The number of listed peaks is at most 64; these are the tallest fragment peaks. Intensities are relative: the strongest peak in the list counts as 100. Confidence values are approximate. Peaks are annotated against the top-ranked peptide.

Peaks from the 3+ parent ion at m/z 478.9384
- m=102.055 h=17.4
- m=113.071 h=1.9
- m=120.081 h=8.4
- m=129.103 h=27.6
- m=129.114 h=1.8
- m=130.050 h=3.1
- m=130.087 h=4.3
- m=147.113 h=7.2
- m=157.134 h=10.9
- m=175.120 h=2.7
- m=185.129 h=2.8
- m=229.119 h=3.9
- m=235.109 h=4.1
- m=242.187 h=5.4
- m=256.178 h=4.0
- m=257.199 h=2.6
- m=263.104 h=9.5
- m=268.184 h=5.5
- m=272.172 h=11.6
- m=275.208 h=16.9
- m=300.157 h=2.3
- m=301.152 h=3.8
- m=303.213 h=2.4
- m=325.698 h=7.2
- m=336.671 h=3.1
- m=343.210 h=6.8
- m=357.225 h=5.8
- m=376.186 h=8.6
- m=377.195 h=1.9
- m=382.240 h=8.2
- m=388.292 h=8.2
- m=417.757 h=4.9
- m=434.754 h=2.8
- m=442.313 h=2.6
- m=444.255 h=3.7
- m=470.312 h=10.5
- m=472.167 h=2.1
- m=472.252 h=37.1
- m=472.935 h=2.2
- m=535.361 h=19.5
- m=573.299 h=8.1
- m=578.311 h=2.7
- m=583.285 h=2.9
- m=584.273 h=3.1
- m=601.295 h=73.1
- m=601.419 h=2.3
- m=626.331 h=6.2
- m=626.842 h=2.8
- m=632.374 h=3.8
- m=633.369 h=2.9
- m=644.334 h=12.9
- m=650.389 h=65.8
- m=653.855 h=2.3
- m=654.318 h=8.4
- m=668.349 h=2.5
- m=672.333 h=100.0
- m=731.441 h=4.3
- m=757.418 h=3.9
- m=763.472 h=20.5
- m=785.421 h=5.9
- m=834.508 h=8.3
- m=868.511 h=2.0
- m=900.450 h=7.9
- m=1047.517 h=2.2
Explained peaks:
* 102.055 = imm(E)
* 120.081 = b2-NH3^2
* 129.103 = y1-H2O
* 129.114 = a1
* 130.087 = y1-NH3
* 147.113 = y1
* 157.134 = int AI-CO
* 185.129 = int AI
* 229.119 = int ID
* 235.109 = int DF-CO
* 242.187 = int IK
* 256.178 = b2
* 257.199 = y2-H2O
* 263.104 = int DF
* 268.184 = y4^2
* 275.208 = y2
* 300.157 = int AID
* 301.152 = b5^2
* 325.698 = y5^2
* 336.671 = b6^2
* 343.210 = b3
* 376.186 = int IDF
* 382.240 = y6^2
* 388.292 = y3
* 417.757 = y7^2
* 444.255 = a4
* 472.252 = b4
* 472.935 = prec-H2O^3
* 535.361 = y4
* 573.299 = a5
* 583.285 = b5-H2O
* 584.273 = b5-NH3
* 601.295 = b5
* 632.374 = y5-H2O
* 644.334 = a6
* 650.389 = y5
* 654.318 = b6-H2O
* 672.333 = b6
* 757.418 = a7
* 763.472 = y6
* 785.421 = b7
* 834.508 = y7
* 900.450 = b8
* 1047.517 = b9
Sequence: RVSEEAIDFIKK, probability 99%
PTMs: none
Chemical formula: C64H107N17O20
Error: +3.9 ppm
Explained intensity: 88%
Cleavages seen: 10 of 11

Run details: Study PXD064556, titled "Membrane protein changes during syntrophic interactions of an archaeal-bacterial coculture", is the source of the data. Species listed for the study: Nitratidesulfovibrio vulgaris str. Hildenborough and Methanococcus maripaludis S2. Conditions of this sample: treatment: monoculture; material: whole cells; medium: CCMA medium, anaerobic, 37 °C; time: stationary phase. Digest: trypsin. Which instrument and fragmentation? Orbitrap Exploris 480 and HCD.